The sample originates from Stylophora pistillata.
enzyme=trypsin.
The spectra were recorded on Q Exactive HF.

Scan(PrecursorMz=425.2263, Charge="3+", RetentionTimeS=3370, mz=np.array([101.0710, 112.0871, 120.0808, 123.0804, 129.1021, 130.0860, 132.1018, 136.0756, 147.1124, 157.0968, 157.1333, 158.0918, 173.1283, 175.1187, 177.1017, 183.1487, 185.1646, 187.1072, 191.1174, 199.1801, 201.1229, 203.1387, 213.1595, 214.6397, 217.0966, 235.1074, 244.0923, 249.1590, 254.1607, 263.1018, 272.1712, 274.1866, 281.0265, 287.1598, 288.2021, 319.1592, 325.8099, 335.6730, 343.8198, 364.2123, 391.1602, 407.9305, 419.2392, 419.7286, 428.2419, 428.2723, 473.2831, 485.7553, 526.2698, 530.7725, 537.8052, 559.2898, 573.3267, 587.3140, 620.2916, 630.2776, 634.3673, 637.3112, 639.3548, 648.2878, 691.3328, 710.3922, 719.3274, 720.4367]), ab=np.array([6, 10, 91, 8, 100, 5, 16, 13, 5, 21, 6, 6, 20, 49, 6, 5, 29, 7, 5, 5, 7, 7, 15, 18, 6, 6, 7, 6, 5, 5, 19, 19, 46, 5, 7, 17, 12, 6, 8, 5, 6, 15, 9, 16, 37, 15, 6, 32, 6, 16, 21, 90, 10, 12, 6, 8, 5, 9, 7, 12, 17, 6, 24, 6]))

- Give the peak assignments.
  101.0710 immonium Q, 112.0871 immonium R-NH3, 120.0808 immonium F, 129.1021 a2, 157.0968 b2, 158.0918 y1-NH3, 175.1187 y1, 214.6397 y3²⁺, 235.1074 int(FD-CO), 244.0923 int(DQ), 254.1607 y2-H2O, 263.1018 int(FD), 272.1712 y2, 364.2123 y6²⁺, 391.1602 int(FDQ), 419.2392 y7-H2O²⁺, 419.7286 y7-NH3²⁺, 428.2419 y7²⁺, 428.2723 y3, 485.7553 y8²⁺, 526.2698 y4-NH3, 559.2898 y9²⁺, 639.3548 y5-NH3, 710.3922 y6-NH3

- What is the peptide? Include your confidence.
  1) GVFDQALDRPR [confident, 99%]

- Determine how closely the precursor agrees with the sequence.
  The error is -0.3 ppm relative to the theoretical m/z of 425.2264.

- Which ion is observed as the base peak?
  The m/z 129.1021 peak is a2, meaning the first 2 residues (GV), charge 1+, minus CO.

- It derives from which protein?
  Collagen alpha-4(VI) chain (Col6a4, A0A2B4S7W0), residues 9743 to 9753.